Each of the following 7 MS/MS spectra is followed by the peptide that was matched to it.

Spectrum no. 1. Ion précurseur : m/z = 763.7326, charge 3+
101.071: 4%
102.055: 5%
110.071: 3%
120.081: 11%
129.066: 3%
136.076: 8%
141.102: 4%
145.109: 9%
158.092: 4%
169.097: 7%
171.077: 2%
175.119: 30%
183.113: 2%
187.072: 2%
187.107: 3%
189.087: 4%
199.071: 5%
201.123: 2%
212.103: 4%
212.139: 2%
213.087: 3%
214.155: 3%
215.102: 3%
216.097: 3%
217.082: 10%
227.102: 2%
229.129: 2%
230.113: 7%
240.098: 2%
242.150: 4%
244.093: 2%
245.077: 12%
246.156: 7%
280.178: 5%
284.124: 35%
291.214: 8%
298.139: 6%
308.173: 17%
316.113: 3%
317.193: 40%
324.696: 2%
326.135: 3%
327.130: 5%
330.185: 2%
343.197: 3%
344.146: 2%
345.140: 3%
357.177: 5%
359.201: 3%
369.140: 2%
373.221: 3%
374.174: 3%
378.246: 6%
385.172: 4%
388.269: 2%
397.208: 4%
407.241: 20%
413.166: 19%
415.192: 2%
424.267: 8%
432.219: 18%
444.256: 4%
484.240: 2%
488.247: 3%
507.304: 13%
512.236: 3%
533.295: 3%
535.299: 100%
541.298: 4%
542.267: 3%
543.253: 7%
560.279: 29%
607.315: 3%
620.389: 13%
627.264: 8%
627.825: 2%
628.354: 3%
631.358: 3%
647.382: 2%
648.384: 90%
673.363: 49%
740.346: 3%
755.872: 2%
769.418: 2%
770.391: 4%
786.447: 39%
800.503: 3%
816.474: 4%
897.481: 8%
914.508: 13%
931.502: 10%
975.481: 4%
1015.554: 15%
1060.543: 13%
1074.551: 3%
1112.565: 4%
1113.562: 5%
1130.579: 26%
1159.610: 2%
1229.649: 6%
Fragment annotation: 175.119 y1 | 246.156 y2 | 317.193 y3 | 432.219 y4 | 560.279 y5 | 673.363 y6 | 786.447 y7 | 914.508 y8 | 1015.554 y9 | 1130.579 y10 | 1229.649 y11 | 308.173 b1 | 407.241 b2 | 535.299 b3 | 648.384 b4 | 816.474 b6 | 931.502 b7 | 1060.543 b8 | 1159.610 b9 | 158.092 y1-NH3 | 229.129 y2-NH3 | 415.192 y4-NH3 | 542.267 y5-H2O | 543.253 y5-NH3 | 769.418 y7-NH3 | 897.481 y8-NH3 | 1112.565 y10-H2O | 1113.562 y10-NH3 | 631.358 b4-NH3 | 280.178 a1 | 507.304 a3 | 620.389 a4 | 141.102 internal-PA-CO | 169.097 internal-PA | 187.072 internal-AD | 187.107 internal-VD-CO | 189.087 internal-DT-CO | 199.071 internal-DT-H2O | 212.103 internal-TQ-H2O | 214.155 internal-QL-CO | 215.102 internal-VD | 216.097 internal-QD-CO | 217.082 internal-DT | 230.113 internal-TQ | 242.150 internal-QL | 244.093 internal-QD | 245.077 internal-DE | 284.124 internal-PAD | 316.113 internal-ADE | 326.135 internal-DEV-H2O | 327.130 internal-DTQ-H2O | 343.197 internal-TQL | 344.146 internal-DEV | 345.140 internal-DTQ | 357.177 internal-LQD | 397.208 internal-LPAD | 413.166 internal-PADE | 512.236 internal-PADEV | 627.264 internal-PADEVD | 101.071 imm. Q | 102.055 imm. E | 136.076 imm. Y | 145.109 intact tag
Best candidate: (itraq4)-YVQLPADEVDTQLLQDAAR
Match confidence: 0.99

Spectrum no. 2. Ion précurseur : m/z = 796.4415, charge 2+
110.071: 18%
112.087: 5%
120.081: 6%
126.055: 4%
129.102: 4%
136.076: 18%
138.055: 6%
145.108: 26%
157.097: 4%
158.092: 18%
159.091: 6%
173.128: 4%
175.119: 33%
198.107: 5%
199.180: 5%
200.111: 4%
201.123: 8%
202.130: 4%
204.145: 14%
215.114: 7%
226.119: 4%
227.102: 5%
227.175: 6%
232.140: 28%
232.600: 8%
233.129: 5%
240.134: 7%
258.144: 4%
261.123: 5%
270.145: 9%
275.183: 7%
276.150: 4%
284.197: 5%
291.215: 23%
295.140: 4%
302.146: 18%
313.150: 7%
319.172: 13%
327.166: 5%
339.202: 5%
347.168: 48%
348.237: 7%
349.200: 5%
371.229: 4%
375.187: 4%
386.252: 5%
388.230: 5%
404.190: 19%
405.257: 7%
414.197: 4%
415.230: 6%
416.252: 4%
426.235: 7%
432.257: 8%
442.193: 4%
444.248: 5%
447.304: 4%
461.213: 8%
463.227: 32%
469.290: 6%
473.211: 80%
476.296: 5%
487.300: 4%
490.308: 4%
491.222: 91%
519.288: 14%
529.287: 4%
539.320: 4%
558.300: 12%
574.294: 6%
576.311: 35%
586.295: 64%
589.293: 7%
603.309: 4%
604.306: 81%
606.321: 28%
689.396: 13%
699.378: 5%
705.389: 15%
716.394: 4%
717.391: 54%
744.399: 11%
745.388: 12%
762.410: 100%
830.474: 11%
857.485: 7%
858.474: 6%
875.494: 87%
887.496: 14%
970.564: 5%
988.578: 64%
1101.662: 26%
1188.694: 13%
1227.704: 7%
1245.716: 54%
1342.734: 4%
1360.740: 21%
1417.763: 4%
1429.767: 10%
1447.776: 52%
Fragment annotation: 175.119 y1 | 319.172 y3 | 432.257 y4 | 519.288 y5 | 606.321 y6 | 705.389 y7 | 762.410 y8 | 875.494 y9 | 988.578 y10 | 1101.662 y11 | 1188.694 y12 | 1245.716 y13 | 232.140 b1 | 347.168 b2 | 404.190 b3 | 491.222 b4 | 604.306 b5 | 717.391 b6 | 830.474 b7 | 887.496 b8 | 1360.740 b13 | 1417.763 b14 | 158.092 y1-NH3 | 215.114 y2-NH3 | 302.146 y3-NH3 | 415.230 y4-NH3 | 589.293 y6-NH3 | 744.399 y8-H2O | 745.388 y8-NH3 | 857.485 y9-H2O | 858.474 y9-NH3 | 970.564 y10-H2O | 1227.704 y13-H2O | 473.211 b4-H2O | 586.295 b5-H2O | 699.378 b6-H2O | 1342.734 b13-H2O | 204.145 a1 | 463.227 a4 | 576.311 a5 | 689.396 a6 | 129.102 internal-GV-CO | 157.097 internal-GV | 173.128 internal-SL-CO | 199.180 internal-LL-CO | 201.123 internal-SL | 227.175 internal-LL | 240.134 internal-GSL-H2O | 258.144 internal-GSL | 284.197 internal-LLG | 371.229 internal-GSLL | 375.187 internal-SSLS | 112.087 imm. R-NH3 | 145.108 intact tag
Best candidate: (itraq4)-SDGSLLLGVSSLSGR
Match confidence: 0.99

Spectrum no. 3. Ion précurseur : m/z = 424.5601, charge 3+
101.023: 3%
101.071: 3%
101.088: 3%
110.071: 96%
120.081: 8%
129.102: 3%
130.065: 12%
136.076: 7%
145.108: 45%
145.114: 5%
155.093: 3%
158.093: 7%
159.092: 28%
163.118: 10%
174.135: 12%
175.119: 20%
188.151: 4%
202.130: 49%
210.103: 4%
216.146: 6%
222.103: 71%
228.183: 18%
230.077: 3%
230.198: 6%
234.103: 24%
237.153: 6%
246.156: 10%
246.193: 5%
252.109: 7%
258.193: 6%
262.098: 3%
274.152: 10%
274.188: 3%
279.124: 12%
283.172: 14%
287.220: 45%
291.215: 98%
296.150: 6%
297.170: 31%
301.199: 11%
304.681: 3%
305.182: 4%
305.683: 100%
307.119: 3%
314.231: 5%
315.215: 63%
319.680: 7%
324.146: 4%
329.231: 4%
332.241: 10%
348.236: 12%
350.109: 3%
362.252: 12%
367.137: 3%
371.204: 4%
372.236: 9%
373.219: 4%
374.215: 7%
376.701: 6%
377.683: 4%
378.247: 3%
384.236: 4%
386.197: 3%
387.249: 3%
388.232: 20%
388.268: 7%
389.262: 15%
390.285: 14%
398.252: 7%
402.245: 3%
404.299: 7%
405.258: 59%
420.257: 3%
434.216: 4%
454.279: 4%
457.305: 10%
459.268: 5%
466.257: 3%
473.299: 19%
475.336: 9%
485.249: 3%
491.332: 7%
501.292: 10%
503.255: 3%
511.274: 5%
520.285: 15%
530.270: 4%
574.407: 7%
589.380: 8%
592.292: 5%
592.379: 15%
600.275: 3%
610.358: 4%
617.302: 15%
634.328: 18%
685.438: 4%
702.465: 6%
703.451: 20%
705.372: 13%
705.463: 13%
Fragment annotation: 291.215 y1 | 405.258 y2 | 520.285 y3 | 634.328 y4 | 386.197 y5++ | 202.130 b1 | 315.215 b2 | 501.292 b3 | 319.680 b4++ | 376.701 b5++ | 434.216 b6++ | 274.188 y1-NH3 | 387.249 y2-H2O | 388.232 y2-NH3 | 503.255 y3-NH3 | 617.302 y4-NH3 | 377.683 y5-NH3++ | 174.135 a1 | 287.220 a2 | 473.299 a3 | 230.077 internal-ND | 252.109 internal-HN | 296.150 internal-WH-CO | 324.146 internal-WH | 367.137 internal-HND | 110.071 imm. H | 159.092 imm. W | 145.108 intact tag
Best candidate: (itraq4)-GIWHNDNK(itraq4)
Match confidence: 0.99

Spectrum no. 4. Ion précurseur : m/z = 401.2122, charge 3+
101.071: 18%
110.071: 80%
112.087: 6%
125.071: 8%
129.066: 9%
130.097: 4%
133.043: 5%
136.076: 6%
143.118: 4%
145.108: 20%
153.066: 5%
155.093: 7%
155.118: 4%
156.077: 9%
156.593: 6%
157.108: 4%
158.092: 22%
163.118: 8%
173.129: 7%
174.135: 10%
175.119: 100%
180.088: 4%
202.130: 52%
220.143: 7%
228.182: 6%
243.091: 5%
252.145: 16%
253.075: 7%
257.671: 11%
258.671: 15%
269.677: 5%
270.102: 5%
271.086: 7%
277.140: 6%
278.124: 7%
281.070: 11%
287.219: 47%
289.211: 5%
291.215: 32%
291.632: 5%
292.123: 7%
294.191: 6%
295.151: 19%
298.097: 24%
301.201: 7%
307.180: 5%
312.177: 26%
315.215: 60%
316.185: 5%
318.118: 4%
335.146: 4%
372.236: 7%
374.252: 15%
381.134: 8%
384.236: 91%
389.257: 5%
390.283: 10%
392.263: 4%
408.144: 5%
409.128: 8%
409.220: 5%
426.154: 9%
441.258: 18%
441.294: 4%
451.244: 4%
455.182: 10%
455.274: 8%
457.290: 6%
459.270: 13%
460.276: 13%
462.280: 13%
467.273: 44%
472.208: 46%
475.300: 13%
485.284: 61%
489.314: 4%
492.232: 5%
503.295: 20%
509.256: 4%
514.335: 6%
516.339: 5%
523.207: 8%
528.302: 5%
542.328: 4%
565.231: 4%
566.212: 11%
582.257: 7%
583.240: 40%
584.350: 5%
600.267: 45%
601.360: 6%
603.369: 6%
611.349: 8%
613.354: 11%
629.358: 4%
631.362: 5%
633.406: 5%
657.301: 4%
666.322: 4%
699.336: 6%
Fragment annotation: 175.119 y1 | 312.177 y2 | 156.593 y2++ | 472.208 y3 | 600.267 y4 | 699.336 y5 | 202.130 b1 | 315.215 b2 | 503.295 b4 | 157.108 y1-H2O | 158.092 y1-NH3 | 295.151 y2-NH3 | 455.182 y3-NH3 | 582.257 y4-H2O | 583.240 y4-NH3 | 292.123 y4-NH3++ | 384.236 b3-H2O | 485.284 b4-H2O | 584.350 b5-H2O | 174.135 a1 | 287.219 a2 | 374.252 a3 | 475.300 a4 | 270.102 internal-C(cam)H-CO | 298.097 internal-C(cam)H | 426.154 internal-QC(cam)H | 101.071 imm. Q | 110.071 imm. H | 112.087 imm. R-NH3 | 133.043 imm. C(cam) | 145.108 intact tag
Best candidate: (itraq4)-GLSTVQC(cam)HR
Match confidence: 0.99

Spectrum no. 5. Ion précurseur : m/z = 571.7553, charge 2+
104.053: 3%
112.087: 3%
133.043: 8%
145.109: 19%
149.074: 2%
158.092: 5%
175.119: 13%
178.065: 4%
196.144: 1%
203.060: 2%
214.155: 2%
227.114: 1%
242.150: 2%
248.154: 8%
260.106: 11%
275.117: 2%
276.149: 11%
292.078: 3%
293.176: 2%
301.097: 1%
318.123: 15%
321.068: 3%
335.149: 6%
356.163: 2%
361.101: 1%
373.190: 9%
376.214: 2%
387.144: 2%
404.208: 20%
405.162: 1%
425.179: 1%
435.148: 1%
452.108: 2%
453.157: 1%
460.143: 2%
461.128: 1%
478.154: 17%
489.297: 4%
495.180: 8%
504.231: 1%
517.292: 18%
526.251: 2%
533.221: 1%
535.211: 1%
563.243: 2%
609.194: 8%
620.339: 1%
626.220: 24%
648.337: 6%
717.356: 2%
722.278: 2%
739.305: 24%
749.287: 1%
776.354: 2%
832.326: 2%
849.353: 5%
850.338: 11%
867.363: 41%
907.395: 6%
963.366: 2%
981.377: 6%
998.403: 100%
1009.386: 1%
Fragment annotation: 175.119 y1 | 335.149 y2 | 495.180 y3 | 626.220 y4 | 739.305 y5 | 867.363 y6 | 276.149 b1 | 404.208 b2 | 517.292 b3 | 648.337 b4 | 158.092 y1-NH3 | 318.123 y2-NH3 | 478.154 y3-NH3 | 609.194 y4-NH3 | 722.278 y5-NH3 | 850.338 y6-NH3 | 248.154 a1 | 376.214 a2 | 489.297 a3 | 620.339 a4 | 563.243 parent-NH3++ | 214.155 internal-QI-CO | 242.150 internal-QI | 292.078 internal-MC(cam) | 321.068 internal-C(cam)C(cam) | 373.190 internal-QIM | 405.162 internal-IMC(cam) | 452.108 internal-MC(cam)C(cam) | 533.221 internal-QIMC(cam) | 104.053 imm. M | 112.087 imm. R-NH3 | 133.043 imm. C(cam) | 145.109 intact tag
Best candidate: (itraq4)-MQIMC(cam)C(cam)R
Match confidence: 0.99

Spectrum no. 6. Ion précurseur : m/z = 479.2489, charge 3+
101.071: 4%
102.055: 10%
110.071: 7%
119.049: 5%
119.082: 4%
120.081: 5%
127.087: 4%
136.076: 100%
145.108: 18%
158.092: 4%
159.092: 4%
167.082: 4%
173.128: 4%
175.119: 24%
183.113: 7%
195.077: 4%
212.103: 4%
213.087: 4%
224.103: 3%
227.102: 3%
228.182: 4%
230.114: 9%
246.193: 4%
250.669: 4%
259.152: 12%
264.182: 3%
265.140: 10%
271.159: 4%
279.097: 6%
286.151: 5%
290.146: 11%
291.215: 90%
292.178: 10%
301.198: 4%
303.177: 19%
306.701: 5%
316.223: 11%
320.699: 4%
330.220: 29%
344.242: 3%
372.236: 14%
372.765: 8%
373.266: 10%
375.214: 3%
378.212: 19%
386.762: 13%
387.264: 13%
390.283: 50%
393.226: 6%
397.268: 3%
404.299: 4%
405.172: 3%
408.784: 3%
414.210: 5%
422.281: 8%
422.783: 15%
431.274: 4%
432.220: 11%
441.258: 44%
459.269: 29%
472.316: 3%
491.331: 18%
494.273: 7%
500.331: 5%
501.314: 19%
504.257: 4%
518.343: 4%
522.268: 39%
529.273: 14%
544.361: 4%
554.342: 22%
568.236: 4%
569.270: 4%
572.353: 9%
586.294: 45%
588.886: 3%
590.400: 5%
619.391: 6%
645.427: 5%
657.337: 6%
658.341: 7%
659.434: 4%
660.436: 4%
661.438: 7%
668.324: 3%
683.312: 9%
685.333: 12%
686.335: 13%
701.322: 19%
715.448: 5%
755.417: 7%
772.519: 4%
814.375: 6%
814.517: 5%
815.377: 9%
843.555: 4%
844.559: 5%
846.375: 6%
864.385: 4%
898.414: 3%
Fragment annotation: 175.119 y1 | 303.177 y2 | 432.220 y3 | 529.273 y4 | 265.140 y4++ | 586.294 y5 | 701.322 y6 | 864.385 y7 | 259.152 b1 | 372.236 b2 | 459.269 b3 | 572.353 b4 | 158.092 y1-NH3 | 286.151 y2-NH3 | 414.210 y3-H2O | 569.270 y5-NH3 | 683.312 y6-H2O | 846.375 y7-H2O | 441.258 b3-H2O | 554.342 b4-H2O | 344.242 a2 | 431.274 a3 | 544.361 a4 | 101.071 imm. Q | 102.055 imm. E | 136.076 imm. Y | 145.108 intact tag
Best candidate: (itraq4)-NLSIYDGPEQR
Match confidence: 0.99

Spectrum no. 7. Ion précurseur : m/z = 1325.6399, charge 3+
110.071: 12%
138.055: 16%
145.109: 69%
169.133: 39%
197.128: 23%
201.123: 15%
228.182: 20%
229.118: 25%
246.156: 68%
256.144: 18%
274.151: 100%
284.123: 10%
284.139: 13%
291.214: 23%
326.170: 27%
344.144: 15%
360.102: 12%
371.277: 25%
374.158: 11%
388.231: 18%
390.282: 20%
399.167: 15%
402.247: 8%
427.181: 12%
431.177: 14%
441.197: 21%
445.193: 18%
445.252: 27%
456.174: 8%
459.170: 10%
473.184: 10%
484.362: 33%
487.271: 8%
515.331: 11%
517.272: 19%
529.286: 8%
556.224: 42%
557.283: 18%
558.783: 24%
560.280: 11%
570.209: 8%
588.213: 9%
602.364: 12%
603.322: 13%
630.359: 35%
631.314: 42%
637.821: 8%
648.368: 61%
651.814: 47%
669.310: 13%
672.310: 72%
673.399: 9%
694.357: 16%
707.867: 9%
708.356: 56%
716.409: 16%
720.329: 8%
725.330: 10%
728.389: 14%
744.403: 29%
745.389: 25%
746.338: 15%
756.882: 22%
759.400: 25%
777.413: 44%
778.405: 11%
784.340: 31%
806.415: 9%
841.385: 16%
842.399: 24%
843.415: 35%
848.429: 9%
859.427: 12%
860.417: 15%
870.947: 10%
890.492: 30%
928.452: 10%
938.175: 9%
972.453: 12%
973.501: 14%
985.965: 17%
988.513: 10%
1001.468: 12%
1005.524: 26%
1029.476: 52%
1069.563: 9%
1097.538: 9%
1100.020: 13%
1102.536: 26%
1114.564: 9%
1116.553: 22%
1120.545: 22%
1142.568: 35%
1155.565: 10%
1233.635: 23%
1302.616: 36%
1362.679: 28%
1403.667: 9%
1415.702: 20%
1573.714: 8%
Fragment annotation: 648.368 y4 | 777.413 y5 | 890.492 y6 | 1005.524 y7 | 1120.545 y8 | 1233.635 y9 | 1362.679 y10 | 274.151 b1 | 557.283 b3 | 672.310 b4 | 1116.553 b7 | 558.783 b7++ | 1302.616 b9 | 651.814 b9++ | 1415.702 b10 | 708.356 b10++ | 756.882 b11++ | 806.415 b12++ | 870.947 b13++ | 928.452 b14++ | 985.965 b15++ | 1100.020 b17++ | 630.359 y4-H2O | 759.400 y5-H2O | 1102.536 y8-H2O | 1155.565 b8-H2O | 246.156 a1 | 529.286 a3 | 169.133 internal-PV-CO | 197.128 internal-PV | 201.123 internal-LS | 229.118 internal-VE | 256.144 internal-PW-CO | 284.139 internal-PW | 326.170 internal-PVE | 344.144 internal-VED | 360.102 internal-EDD | 388.231 internal-K(itraq4)D | 399.167 internal-PWD | 402.247 internal-EK(itraq4) | 431.177 internal-DLSD | 441.197 internal-PVED | 445.252 internal-DGK(itraq4) | 459.170 internal-VEDD | 473.184 internal-EDDI | 515.331 internal-LEK(itraq4) | 517.272 internal-EK(itraq4)D | 556.224 internal-PVEDD | 560.280 internal-DGK(itraq4)D | 669.310 internal-PVEDDI | 728.389 internal-PWDGK(itraq4) | 843.415 internal-PWDGK(itraq4)D | 145.109 intact tag
Best candidate: (itraq4)-EPWDGK(itraq4)DGELPVEDDIDLSDVELDDLEK(itraq4)DEL
Match confidence: 0.98

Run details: The sample is from Mus musculus. Recorded for this sample: material: sperm; itraq mix: Cmtm4 knockout and wild type. The proteins underwent trypsin digestion. The instrument in this experiment was Q Exactive.